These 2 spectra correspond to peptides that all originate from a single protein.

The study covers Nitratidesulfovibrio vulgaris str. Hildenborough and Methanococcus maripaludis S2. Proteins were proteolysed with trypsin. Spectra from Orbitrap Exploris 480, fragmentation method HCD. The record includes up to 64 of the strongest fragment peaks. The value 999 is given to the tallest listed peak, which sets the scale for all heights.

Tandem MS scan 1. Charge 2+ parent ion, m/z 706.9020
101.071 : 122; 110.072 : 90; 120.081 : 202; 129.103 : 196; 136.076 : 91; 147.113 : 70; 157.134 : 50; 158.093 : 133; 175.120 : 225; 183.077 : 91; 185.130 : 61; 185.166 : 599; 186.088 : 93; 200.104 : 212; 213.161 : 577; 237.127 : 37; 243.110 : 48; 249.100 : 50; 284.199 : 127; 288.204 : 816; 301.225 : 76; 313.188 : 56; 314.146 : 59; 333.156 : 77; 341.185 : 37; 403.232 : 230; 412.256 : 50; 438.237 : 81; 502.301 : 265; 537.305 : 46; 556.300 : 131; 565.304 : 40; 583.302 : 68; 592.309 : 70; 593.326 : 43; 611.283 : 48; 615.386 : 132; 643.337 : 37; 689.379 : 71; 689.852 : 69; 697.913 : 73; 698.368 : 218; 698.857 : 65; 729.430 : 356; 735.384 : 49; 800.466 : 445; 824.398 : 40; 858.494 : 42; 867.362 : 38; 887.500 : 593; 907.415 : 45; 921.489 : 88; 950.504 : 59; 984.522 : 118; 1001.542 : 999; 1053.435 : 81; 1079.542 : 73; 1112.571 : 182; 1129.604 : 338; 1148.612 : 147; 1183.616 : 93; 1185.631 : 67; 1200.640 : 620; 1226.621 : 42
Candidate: VLAQNSANIVDIR
Estimated confidence: very high
Also possible: none
Peak labels: 175.120 y1; 288.204 y2; 403.232 y3; 502.301 y4; 615.386 y5; 729.430 y6; 800.466 y7; 887.500 y8; 1001.542 y9; 1129.604 y10; 565.304 y10++; 1200.640 y11; 213.161 b2; 284.199 b3; 412.256 b4; 158.093 y1-NH3; 984.522 y9-NH3; 1112.571 y10-NH3; 556.300 y10-H2O++; 1183.616 y11-NH3; 592.309 y11-NH3++; 185.166 a2; 157.134 internal LA-CO; 185.130 internal LA; 186.088 internal AN; 200.104 internal AQ; 243.110 internal QN; 313.188 internal LAQ; 314.146 internal AQN; 101.071 immonium Q

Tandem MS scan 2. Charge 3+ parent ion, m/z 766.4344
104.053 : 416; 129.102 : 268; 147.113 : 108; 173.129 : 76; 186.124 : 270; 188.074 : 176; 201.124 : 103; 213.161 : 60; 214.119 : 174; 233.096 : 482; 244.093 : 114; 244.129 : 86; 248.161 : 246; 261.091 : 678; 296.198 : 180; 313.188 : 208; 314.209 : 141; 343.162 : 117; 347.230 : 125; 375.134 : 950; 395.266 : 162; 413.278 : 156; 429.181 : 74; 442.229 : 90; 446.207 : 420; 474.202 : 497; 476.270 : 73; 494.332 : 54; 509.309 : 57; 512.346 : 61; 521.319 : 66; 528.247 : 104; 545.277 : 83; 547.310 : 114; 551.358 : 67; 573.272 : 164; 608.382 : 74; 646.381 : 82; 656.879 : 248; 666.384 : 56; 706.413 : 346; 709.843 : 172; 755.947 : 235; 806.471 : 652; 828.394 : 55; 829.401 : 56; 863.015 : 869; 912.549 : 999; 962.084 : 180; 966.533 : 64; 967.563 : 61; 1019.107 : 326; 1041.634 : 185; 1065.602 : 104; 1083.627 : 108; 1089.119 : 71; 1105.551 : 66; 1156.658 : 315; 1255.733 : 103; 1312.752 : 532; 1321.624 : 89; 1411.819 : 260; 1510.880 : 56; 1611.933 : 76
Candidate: MENVVITVVGVDKPGIVAEVTK
Estimated confidence: very high
Also possible: none
Peak labels: 147.113 y1; 248.161 y2; 347.230 y3; 476.270 y4; 547.310 y5; 646.381 y6; 1041.634 y10; 521.319 y10++; 1156.658 y11; 1255.733 y12; 1312.752 y13; 656.879 y13++; 1411.819 y14; 706.413 y14++; 1510.880 y15; 755.947 y15++; 1611.933 y16; 806.471 y16++; 863.015 y17++; 912.549 y18++; 962.084 y19++; 1019.107 y20++; 1083.627 y21++; 261.091 b2; 375.134 b3; 474.202 b4; 573.272 b5; 129.102 y1-H2O; 233.096 a2; 446.207 a4; 545.277 a5; 173.129 internal TV-CO; 186.124 internal NV-CO; 201.124 internal TV; 213.161 internal VI; 214.119 internal NV; 244.093 internal EN; 244.129 internal DK; 296.198 internal VIT-H2O; 313.188 internal NVV; 314.209 internal VIT; 343.162 internal ENV; 413.278 internal VVIT; 442.229 internal ENVV; 104.053 immonium M

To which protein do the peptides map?
UPF0237 protein MMP0657 (MMP0657, Q6LZH1, Methanococcus maripaludis).

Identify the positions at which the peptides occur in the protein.
MENVVITVVGVDKPGIVAEVTK (1-22), VLAQNSANIVDIR (23-35).

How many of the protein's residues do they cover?
Sequence coverage is 39% (35 of 90 residues).